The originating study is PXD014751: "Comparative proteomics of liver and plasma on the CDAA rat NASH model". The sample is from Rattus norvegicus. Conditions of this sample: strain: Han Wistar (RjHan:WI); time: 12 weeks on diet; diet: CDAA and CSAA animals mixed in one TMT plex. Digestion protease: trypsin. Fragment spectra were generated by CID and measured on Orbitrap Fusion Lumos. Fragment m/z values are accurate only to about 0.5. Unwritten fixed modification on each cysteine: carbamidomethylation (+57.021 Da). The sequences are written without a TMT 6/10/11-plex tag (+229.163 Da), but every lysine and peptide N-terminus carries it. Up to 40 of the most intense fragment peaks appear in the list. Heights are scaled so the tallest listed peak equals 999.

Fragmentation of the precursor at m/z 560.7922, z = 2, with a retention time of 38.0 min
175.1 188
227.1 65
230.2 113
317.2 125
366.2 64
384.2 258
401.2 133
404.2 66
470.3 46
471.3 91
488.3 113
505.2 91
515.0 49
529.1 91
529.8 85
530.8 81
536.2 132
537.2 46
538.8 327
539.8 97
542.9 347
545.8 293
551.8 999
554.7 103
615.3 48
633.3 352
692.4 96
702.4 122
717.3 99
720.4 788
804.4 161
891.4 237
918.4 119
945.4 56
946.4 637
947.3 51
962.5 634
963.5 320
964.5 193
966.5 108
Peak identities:
y1: 175.1
b1: 317.2
y3-NH3: 384.2
y3: 401.2
b2: 404.2
y4-H2O: 470.3
y4: 488.3
b3: 505.2
p-H2O^2+: 551.8
b4-H2O: 615.3
b4: 633.3
a5: 692.4
b5-H2O: 702.4
y6: 717.3
b5: 720.4
y7: 804.4
a7: 918.4
b7: 946.4
b7 iso1: 947.3
Potential peptides: {"SSTQSPER": "99%"}
Elemental formula: C42[13C]4H78N13[15N]O18; Calculated mass: 1119.5723 Da; Bond coverage: 6 of 7; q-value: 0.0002; Source protein: Vacuolar protein sorting 13 homolog C (Vps13c, A0A8I5ZMR7); Residues: 814-821; Observed mass: 1119.570 Da; Residues the ladder does not order: P6-E7